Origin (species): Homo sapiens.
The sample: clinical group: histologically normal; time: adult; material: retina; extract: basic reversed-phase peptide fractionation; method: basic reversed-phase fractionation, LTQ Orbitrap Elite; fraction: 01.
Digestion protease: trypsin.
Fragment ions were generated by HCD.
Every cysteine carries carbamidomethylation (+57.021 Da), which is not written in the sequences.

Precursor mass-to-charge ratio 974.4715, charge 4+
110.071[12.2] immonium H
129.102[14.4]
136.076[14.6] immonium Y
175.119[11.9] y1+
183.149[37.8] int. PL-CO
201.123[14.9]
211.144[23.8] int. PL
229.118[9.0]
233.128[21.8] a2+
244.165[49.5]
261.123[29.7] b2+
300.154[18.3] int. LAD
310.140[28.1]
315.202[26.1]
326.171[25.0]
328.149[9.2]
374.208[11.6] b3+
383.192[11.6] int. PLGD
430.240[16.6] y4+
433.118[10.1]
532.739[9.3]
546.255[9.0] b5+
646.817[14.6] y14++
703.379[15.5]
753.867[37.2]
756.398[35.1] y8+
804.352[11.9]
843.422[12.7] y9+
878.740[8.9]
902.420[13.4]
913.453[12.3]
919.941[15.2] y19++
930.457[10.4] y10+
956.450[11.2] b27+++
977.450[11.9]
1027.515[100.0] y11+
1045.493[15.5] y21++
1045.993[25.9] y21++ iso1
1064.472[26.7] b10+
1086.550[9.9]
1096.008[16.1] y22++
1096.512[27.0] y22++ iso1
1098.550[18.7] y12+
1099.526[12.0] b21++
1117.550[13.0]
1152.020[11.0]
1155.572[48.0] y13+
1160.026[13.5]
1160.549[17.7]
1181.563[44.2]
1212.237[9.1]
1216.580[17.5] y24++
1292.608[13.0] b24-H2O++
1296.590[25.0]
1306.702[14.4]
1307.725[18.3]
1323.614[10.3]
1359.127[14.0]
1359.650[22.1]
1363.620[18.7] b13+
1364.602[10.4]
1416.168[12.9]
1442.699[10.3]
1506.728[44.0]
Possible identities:
#1 YPLGDGCSTLLADVLQTHNAAFQEHGAPSSPGTAPASR with an M+1 precursor	0.90
PTMs: only the fixed ones | Calculated mass: 3892.8439 Da | Matched intensity: 52% | Backbone bonds with an ion: 19 of 37 | Protein match: Membrane-associated phosphatidylinositol transfer protein 2 (PITPNM2, Q9BZ72) | Residues: 791-828 | Organism: Homo sapiens | Measured neutral mass: 3893.857 Da (M+1 peak) | Order taken from the database: Y1-P2, G4-D5, G6-L10, L11-D13, L15-Q16, H18-N19, F22-E24, P31-A34, P35-S37